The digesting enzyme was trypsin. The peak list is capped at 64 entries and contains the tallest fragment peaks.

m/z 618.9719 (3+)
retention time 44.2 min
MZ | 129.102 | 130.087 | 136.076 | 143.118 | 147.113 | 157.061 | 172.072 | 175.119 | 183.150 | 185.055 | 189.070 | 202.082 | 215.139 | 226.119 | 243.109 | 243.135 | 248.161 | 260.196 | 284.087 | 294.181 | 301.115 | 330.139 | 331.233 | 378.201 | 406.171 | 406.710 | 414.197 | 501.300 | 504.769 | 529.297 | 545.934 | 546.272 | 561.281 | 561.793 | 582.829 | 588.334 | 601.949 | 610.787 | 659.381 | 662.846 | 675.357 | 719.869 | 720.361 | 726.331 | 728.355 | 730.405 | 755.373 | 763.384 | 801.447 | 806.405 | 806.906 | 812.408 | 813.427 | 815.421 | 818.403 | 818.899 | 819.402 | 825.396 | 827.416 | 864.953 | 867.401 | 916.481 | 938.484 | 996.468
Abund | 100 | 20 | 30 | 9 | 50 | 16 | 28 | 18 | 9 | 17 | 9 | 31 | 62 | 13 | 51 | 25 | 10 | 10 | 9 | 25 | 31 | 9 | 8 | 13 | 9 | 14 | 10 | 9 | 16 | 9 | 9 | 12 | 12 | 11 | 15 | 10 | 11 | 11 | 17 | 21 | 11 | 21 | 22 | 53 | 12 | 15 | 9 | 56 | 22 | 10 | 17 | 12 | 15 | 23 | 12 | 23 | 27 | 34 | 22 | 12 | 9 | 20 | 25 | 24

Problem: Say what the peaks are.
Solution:
129.102 y1-H2O
763.384 y12^2
147.113 y1
202.082 b2
136.076 Imm-Y
819.402 y13-NH3^2+i
294.181 y2
818.899 y13-NH3^2
827.416 y13^2
662.846 y10^2
719.869 y11^2
130.087 y1-NH3
185.055 b2-NH3
582.829 y9^2
818.403 y13-H2O^2
501.300 y8^2
406.171 int. YNQ
330.139 b3

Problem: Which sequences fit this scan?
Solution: SNQSNC(+57.02)YNQRPIVFK
Probability: 0.99